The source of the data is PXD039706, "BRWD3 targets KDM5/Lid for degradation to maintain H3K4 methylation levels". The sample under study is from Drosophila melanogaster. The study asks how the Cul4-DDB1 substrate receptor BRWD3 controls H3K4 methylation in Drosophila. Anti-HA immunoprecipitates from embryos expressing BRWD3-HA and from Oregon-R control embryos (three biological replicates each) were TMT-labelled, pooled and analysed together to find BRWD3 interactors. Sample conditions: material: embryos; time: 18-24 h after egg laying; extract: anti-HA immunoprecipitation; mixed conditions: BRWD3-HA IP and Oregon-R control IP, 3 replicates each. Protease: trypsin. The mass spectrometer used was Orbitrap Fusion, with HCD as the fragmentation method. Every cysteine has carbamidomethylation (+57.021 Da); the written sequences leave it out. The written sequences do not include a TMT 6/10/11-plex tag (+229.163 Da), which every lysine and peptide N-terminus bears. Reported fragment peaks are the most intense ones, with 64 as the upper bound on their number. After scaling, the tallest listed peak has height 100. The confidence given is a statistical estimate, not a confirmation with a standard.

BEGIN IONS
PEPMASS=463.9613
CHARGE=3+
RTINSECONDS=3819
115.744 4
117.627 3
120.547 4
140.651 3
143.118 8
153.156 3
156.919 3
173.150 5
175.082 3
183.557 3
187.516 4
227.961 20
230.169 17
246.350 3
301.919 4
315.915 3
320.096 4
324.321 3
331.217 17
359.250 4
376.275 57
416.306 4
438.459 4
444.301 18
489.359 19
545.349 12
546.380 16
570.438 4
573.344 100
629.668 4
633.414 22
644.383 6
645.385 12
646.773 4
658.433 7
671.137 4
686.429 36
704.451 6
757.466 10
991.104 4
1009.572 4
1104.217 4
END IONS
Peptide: TIEIASGLK (confidence 0.99)
Theoretical neutral mass: 1388.8645 Da
Precursor mass error: -1.7 ppm
Species: Drosophila melanogaster
Observed mass: 1388.862 Da
Assigned peaks: y1 +K (376.275); y2 +L (489.359); y3 +G (546.380); y4 +S (633.414); y5 +A (704.451); b1 +T (331.217); b2 +I (444.301); b3 +E (573.344); b4 +I (686.429); b5 +A (757.466); y1-NH3 (359.250); a2 (416.306); a3 (545.349); a4 (658.433); cleaved tag (230.169)